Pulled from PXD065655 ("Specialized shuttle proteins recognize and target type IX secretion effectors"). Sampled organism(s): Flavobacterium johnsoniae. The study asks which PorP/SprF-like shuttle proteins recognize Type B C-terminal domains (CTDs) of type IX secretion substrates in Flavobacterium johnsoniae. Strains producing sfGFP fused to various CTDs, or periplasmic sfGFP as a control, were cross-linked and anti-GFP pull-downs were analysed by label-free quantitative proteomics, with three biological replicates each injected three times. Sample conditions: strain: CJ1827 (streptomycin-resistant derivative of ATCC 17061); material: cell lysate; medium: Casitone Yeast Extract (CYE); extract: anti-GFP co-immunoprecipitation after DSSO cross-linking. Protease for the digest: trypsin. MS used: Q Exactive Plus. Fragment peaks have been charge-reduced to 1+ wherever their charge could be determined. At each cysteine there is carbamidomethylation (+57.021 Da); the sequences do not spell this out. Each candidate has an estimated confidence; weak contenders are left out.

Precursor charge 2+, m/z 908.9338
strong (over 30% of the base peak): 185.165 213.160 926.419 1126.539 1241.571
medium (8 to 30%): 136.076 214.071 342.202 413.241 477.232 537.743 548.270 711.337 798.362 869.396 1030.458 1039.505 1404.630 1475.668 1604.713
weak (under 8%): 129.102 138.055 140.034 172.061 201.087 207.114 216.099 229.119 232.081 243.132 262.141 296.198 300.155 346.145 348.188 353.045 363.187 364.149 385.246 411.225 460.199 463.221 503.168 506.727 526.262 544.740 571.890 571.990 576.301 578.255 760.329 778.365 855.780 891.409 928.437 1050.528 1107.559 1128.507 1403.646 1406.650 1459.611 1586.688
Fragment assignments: {"262.141": "y2 +DK", "363.187": "y3 +T", "477.232": "y4 +N", "548.270": "y5 +A", "711.337": "y6 +Y", "798.362": "y7 +S", "869.396": "y8 +A", "926.419": "y9 +G", "1039.505": "y10 +I", "1126.539": "y11 +S", "1241.571": "y12 +N[+0.9840]", "1404.630": "y13 +Y", "1475.668": "y14 +A", "1604.713": "y15 +E", "213.160": "b2 +IV", "342.202": "b3 +E", "413.241": "b4 +A", "576.301": "b5 +Y", "778.365": "b7 +N[+0.9840]S", "129.102": "y1-H2O", "460.199": "y4-NH3", "1586.688": "y15-H2O", "185.165": "a2", "385.246": "a4", "201.087": "EA internal", "216.099": "NT internal", "229.119": "VE internal", "300.155": "VEA internal", "364.149": "EAY internal", "463.221": "VEAY internal", "136.076": "imm Y"}
First choice: IVEAYN[+0.9840]SIGASYANTDK
Confidence in the match: 99%
Elemental formula: C79H121N19O30
Calculated mass: 1815.8527 Da
Precursor mass error: +0.2 ppm
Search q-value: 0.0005
From protein: Tetratricopeptide repeat-containing protein (SAMN05444388_1117, A0A1M5T6F1)
Protein positions: 512-528